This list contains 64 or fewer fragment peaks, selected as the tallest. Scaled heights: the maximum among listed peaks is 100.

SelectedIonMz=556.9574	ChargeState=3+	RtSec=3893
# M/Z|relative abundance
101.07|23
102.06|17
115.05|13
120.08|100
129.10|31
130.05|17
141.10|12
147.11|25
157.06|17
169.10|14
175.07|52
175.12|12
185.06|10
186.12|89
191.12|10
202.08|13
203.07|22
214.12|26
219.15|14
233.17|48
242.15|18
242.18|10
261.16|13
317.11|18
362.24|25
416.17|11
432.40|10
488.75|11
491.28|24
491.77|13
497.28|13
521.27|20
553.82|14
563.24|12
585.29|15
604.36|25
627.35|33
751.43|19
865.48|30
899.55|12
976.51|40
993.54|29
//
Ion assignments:
* 147.11 = y1
* 362.24 = y3
* 491.28 = y4
* 604.36 = y5
* 751.43 = y6
* 865.48 = y7
* 993.54 = y8
* 497.28 = y8++
* 553.82 = y9++
* 627.35 = y10++
* 203.07 = b2
* 317.11 = b3
* 416.17 = b4
* 563.24 = b5
* 129.10 = y1-H2O
* 976.51 = y8-NH3
* 488.75 = y8-NH3++
* 185.06 = b2-H2O
* 175.07 = a2
* 186.12 = int(NV-CO)
* 202.08 = int(SN)
* 214.12 = int(NV)
* 233.17 = int(FI-CO)
* 242.15 = int(IQ)
* 261.16 = int(FI)
* 101.07 = imm(Q)
* 102.06 = imm(E)
* 120.08 = imm(F)
Proposed peptide: DSNVFIQNFLESKK
Match confidence: high, 99%
Modified residues: none | Calculated mass: 1667.8519 Da | Mass error: -0.9 ppm | Matched intensity: 81% | Backbone bonds with an ion: 11 of 13 | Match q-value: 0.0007 | Precursor neutral mass: 1667.850 Da

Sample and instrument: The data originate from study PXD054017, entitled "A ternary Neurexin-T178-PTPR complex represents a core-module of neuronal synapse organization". The study's record names Mus musculus and Rattus norvegicus. Proteins were cut into peptides with trypsin.